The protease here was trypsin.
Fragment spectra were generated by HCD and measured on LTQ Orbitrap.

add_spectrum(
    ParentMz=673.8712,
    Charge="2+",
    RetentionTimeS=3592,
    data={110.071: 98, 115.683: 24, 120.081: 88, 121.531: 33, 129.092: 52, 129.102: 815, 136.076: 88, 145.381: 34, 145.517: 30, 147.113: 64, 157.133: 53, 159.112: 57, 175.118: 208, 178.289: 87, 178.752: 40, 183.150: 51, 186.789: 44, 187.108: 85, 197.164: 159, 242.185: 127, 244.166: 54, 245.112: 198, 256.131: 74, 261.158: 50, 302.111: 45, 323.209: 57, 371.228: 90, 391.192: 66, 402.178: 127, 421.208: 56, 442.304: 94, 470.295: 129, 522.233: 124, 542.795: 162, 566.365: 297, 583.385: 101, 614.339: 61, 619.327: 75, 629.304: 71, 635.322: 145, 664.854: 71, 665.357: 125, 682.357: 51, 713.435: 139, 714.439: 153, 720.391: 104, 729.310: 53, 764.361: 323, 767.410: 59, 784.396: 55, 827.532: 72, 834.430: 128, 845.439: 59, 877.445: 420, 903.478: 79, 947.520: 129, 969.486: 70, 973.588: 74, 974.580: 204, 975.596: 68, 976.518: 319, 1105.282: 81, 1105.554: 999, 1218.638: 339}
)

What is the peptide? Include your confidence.
  KIEVIEIMTDR	0.99

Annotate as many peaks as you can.
1105.554 y9 | 877.445 y7 | 1218.638 y10 | 764.361 y6 | 976.518 y8 | 175.118 y1 | 635.322 y5 | 470.295 b4 | 242.185 b2 | 665.357 prec-NH3 2+ | 522.233 y4 | 583.385 b5 | 442.304 a4 | 371.228 b3 | 391.192 y3